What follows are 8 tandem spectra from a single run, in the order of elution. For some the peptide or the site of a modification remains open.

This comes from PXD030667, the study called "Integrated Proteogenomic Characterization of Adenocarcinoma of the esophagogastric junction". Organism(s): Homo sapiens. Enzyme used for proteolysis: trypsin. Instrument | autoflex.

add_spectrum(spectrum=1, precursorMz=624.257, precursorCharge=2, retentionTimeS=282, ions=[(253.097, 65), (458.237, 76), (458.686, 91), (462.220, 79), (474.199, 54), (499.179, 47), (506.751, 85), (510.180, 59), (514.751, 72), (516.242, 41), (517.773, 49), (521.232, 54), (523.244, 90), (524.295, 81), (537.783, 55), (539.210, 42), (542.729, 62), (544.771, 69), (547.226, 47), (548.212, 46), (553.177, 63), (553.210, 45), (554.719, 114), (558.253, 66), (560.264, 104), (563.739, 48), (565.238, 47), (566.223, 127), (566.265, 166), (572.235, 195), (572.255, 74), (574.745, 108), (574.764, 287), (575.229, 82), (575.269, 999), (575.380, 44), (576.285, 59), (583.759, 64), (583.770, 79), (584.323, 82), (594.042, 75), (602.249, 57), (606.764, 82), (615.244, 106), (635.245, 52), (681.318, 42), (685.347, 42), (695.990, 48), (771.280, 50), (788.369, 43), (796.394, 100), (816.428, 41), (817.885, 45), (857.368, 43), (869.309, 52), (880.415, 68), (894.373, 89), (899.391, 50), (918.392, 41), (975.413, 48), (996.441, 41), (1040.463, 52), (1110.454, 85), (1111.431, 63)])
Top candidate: HDTPDSS(ph)PRR - more likely than not, 75% / HDTPDS(ph)SPRR - less likely, 25%
Too few site-determining ions to place the modification firmly.
Observed mass: 1246.499 Da
Fragment ions (top candidate):
y7 894.373
y9 1110.454
b2 253.097
b5 566.223
y5-H3PO4 584.323
y7-H3PO4 796.394
y9-H3PO4++ 506.751
y9-NH3++ 547.226
b5-H2O 548.212
b6-H2O 635.245
b9-H3PO4 975.413
parent-H3PO4++ 575.269

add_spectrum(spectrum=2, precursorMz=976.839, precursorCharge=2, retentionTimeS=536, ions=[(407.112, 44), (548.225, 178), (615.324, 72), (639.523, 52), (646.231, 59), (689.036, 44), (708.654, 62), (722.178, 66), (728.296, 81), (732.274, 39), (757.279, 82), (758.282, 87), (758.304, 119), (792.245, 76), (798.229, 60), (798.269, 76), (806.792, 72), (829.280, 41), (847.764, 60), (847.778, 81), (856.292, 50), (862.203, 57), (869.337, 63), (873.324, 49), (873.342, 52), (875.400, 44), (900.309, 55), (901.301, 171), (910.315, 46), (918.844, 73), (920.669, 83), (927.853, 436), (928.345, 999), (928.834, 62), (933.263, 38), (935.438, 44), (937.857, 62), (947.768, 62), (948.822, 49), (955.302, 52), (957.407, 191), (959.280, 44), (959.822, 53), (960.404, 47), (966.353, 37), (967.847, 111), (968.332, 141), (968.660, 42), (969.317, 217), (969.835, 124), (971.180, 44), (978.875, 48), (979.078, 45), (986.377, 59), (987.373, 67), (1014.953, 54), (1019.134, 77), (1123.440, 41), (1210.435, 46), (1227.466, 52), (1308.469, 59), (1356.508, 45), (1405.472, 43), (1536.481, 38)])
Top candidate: GPSQEEEDNHS(ph)DEEDR - highly likely, 90%
Elemental formula: C71H106N23O40P
Observed mass: 1951.663 Da
Fragment ions:
y4 548.225
y12++ 792.245
y13++ 856.292
b9 986.377
b10 1123.440
b12 1405.472
y5-NH3 646.231
y6-H3PO4 732.274
y7-H3PO4 869.337
y10-H3PO4 1227.466
y11-H3PO4 1356.508
y13-NH3++ 847.778
parent-H3PO4++ 927.853
parent-H2O++ 967.847
parent-NH3++ 968.332
b9 isotope 987.373

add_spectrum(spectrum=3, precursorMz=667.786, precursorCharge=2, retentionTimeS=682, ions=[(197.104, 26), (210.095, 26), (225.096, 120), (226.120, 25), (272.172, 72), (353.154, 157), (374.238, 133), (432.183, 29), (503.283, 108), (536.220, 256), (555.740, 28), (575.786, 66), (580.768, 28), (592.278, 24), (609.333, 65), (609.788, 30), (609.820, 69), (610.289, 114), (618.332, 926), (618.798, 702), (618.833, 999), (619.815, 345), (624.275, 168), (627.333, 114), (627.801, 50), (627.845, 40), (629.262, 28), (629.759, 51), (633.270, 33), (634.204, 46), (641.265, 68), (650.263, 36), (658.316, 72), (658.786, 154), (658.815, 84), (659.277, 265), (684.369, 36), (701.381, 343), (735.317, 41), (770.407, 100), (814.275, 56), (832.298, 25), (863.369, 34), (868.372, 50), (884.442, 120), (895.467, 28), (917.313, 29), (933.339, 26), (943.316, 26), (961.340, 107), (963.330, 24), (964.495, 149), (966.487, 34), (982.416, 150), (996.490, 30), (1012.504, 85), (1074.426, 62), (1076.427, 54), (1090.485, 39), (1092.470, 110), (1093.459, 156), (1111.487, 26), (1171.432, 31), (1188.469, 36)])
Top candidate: SHQNS(ph)PTELNK - almost certain, 99%
Elemental formula: C51H84N17O23P
Observed mass: 1333.557 Da
Fragment ions:
y3 374.238
y4 503.283
y6 701.381
y7 868.372
y8 982.416
y9++ 555.740
y10++ 624.275
b2 225.096
b3 353.154
b5 634.204
b7 832.298
b8 961.340
b9 1074.426
b10 1188.469
y6-NH3 684.369
y7-H3PO4 770.407
y8-H3PO4 884.442
y9-H3PO4 1012.504
y9-H2O 1092.470
y9-NH3 1093.459
b5-H3PO4 536.220
b6-H3PO4 633.270
b7-H2O 814.275
b8-H3PO4 863.369
b8-H2O 943.316
b8-H3PO4++ 432.183
b10-H3PO4 1090.485
b10-NH3 1171.432
a2 197.104
a8 933.339
parent-H3PO4++ 618.798
parent-H2O++ 658.786
parent-NH3++ 659.277

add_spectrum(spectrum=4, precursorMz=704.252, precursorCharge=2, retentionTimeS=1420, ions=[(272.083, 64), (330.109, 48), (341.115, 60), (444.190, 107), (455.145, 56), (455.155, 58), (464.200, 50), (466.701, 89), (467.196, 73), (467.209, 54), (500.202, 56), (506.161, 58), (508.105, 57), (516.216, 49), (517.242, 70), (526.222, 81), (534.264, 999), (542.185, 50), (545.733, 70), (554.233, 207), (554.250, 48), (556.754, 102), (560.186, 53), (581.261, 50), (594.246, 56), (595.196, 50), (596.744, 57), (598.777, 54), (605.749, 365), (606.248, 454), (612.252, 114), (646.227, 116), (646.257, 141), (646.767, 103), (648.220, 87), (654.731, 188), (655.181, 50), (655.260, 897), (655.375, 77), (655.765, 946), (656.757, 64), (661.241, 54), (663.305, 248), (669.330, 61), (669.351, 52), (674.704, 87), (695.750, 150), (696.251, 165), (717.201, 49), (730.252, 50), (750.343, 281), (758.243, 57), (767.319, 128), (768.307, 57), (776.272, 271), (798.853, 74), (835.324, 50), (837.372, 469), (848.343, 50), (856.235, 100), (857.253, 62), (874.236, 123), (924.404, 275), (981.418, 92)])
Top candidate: SDS(ph)GGSSSEPFDR - highly likely, 85% / S(ph)DSGGSSSEPFDR - less likely, 15%
Too few site-determining ions to place the modification firmly.
Elemental formula: C52H79N16O28P
Observed mass: 1406.489 Da
Fragment ions (top candidate):
y4 534.264
y5 663.305
y6 750.343
y7 837.372
y8 924.404
y9 981.418
b9 874.236
y4-NH3 517.242
y11-H3PO4++ 554.233
b3-H3PO4 272.083
b7-H3PO4 560.186
b9-H3PO4 776.272
b9-H2O 856.235
parent-H3PO4++ 655.260
parent-NH3++ 695.750
parent-H3PO4++ isotope 655.765
parent-NH3++ isotope 696.251

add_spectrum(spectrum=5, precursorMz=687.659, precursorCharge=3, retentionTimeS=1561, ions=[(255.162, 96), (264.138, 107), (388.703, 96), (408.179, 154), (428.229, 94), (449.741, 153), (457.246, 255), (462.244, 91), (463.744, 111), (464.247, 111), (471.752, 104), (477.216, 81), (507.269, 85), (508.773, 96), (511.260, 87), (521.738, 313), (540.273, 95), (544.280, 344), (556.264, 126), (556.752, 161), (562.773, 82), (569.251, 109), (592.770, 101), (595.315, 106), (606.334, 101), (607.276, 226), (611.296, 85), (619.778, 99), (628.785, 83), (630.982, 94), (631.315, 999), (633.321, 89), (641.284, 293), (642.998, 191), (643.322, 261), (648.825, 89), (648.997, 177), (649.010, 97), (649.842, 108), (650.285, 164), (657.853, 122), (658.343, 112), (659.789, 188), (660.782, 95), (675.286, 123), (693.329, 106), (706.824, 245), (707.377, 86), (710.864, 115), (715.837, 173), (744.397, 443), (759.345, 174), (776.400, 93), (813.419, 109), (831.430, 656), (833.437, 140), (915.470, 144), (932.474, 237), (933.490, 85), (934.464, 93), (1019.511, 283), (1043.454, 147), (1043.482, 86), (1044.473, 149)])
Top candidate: RPPGPTTS(ph)PASTSLSSPGQR - highly likely, 95%
Elemental formula: C82H138N27O33P
Observed mass: 2059.955 Da
Fragment ions:
y4 457.246
y5 544.280
y6 631.315
y7 744.397
y8 831.430
y9 932.474
y10 1019.511
b6 606.334
b7 707.377
b10++ 521.738
b14++ 715.837
b15++ 759.345
y8-H2O 813.419
b8-H3PO4 776.400
b8-H3PO4++ 388.703
b9-H2O++ 477.216
b12-NH3++ 607.276
b13-H2O++ 650.285
b14-H2O++ 706.824

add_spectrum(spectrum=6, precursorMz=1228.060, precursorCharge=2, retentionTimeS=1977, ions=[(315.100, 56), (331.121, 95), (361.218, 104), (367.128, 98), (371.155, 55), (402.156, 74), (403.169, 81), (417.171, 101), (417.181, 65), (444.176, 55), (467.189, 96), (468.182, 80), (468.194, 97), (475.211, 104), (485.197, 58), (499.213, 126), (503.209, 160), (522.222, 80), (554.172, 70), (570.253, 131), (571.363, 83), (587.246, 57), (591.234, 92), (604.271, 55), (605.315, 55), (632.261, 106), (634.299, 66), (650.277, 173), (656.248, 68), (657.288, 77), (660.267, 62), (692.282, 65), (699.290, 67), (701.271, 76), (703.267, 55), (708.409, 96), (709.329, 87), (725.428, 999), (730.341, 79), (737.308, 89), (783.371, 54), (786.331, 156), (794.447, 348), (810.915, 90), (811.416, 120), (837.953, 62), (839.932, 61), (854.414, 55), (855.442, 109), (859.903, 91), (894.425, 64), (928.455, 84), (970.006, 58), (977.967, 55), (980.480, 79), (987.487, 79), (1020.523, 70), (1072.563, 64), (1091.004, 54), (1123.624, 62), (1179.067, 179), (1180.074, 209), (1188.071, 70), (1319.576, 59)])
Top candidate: SQDATFSPGSEQAEKS(ph)PGPIVSR - highly likely, 90%
Elemental formula: C100H160N29O41P
Observed mass: 2454.105 Da
Fragment ions:
y3 361.218
y5 571.363
y7 725.428
y9 1020.523
y16++ 859.903
b3 331.121
b4 402.156
b5 503.209
b6 650.277
b7 737.308
y7-NH3 708.409
y8-H3PO4 794.447
y13-H2O++ 730.341
y16-H3PO4++ 810.915
y17-H2O++ 894.425
b5-H2O 485.197
b6-H2O 632.261
a5 475.211
parent-H3PO4++ 1179.067
PGSE internal 371.155
PGSEQ internal 499.213
PGSEQA internal 570.253
y16-H3PO4++ isotope 811.416

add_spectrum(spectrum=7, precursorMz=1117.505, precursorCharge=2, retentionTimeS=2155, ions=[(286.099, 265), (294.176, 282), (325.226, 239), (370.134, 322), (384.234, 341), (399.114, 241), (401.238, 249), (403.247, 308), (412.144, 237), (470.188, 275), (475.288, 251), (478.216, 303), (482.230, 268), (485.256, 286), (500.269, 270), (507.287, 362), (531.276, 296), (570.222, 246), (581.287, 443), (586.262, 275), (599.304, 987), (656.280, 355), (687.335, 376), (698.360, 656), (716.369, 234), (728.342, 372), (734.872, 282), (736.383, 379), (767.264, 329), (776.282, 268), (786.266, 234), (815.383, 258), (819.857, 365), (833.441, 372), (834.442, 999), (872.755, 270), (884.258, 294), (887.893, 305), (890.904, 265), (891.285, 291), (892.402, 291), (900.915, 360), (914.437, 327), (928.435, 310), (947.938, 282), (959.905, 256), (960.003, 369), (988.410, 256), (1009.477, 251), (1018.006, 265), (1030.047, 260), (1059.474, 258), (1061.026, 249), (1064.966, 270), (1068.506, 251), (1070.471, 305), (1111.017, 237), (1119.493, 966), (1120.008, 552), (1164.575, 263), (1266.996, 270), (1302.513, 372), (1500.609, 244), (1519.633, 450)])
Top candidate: VSITSEVESTSNS(ph)PSSSSLQK - about even, 40% / VSITSEVES(ph)TSNSPSSSSLQK - less likely, 20% / VSITSEVESTS(ph)NSPSSSSLQK - less likely, 20% / VSITSEVEST(ph)SNSPSSSSLQK - less likely, 5%
Too few site-determining ions to place the modification firmly.
Observed mass: 2232.995 Da
Fragment ions (top candidate):
y4 475.288
y7 736.383
y8 833.441
b4 401.238
b7 716.369
y14-H2O 1500.609
y20-NH3++ 1059.474
b6-H2O 599.304
b7-H2O 698.360
b9-H2O 914.437
parent-H3PO4++ 1068.506

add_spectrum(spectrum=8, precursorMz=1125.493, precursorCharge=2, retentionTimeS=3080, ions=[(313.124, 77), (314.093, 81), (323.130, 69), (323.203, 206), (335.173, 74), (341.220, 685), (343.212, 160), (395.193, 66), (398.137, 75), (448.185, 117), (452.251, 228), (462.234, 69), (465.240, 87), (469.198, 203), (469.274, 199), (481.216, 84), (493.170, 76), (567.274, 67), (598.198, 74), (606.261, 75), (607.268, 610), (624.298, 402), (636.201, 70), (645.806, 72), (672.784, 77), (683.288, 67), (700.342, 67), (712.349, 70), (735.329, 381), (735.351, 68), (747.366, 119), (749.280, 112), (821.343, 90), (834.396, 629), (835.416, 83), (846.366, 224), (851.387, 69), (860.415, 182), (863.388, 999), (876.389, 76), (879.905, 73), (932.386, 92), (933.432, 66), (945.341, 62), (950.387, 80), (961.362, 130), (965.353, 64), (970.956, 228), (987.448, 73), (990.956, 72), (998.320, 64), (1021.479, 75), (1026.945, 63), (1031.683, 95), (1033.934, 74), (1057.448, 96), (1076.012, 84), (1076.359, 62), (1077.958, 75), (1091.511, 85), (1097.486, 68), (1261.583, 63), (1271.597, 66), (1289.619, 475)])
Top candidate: (pyro)-QTLS(ph)PDQQPTAWSYDQPPK - highly likely, 90% / (pyro)-QT(ph)LSPDQQPTAWSYDQPPK - less likely, 5%
Too few site-determining ions to place the modification firmly.
Elemental formula: C97H141N24O36P
Observed mass: 2248.971 Da
Fragment ions (top candidate):
y3 341.220
y4 469.274
y6 747.366
y7 834.396
y9 1091.511
y11 1289.619
b4 493.170
b8 961.362
y4-NH3 452.251
y5-NH3 567.274
y11-H2O 1271.597
y12-H2O++ 700.342
b4-H3PO4 395.193
b6-H3PO4 607.268
b7-H3PO4 735.329
b8-H3PO4 863.388